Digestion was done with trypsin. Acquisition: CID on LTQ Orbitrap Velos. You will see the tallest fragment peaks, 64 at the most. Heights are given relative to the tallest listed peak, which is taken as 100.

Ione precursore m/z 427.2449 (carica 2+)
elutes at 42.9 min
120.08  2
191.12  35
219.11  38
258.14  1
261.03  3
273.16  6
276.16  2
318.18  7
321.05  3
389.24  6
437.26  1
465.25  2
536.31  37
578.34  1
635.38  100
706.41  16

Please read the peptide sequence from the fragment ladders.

Precursor m/z 427.2449, charge 2+, neutral mass 852.475 Da.

From the C-terminus, the y series, with water plus one proton (19.018) as its origin:
y2 276.16: +257.14 = a gap that could be E + K, or R + T
y3 389.24: +113.08 = L/I
y4 536.31: +147.07 = F
y5 635.38: +99.07 = V
y6 706.41: +71.03 = A
Intact peptide (MH+) less the final y ion: 147.07 = F

For the b series, read from the N-terminus and start from a proton (1.007):
b2 219.11: +218.10 = a gap that could be A + F
b3 318.18: +99.07 = V
b4 465.25: +147.07 = F
b5 578.34: +113.09 = L/I
(MH+ - H2O) less the final b ion: 257.13 = a gap that could be A + W, or E + K, or R + T

Combined: FAVFL[gap 257.14]. These steps give only the mass of each gap. Any L could be I.

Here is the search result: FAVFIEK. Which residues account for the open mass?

257.14 Da is EK, whose residues add up to 257.138.
Whole peptide: calculated 852.475 Da, measured 852.475.

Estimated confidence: high
Annotation: 120.08 (immonium F), 191.12 (a2), 219.11 (b2), 258.14 (y2-H2O), 276.16 (y2), 318.18 (b3), 389.24 (y3), 437.26 (a4), 465.25 (b4), 536.31 (y4), 578.34 (b5), 635.38 (y5), 706.41 (y6)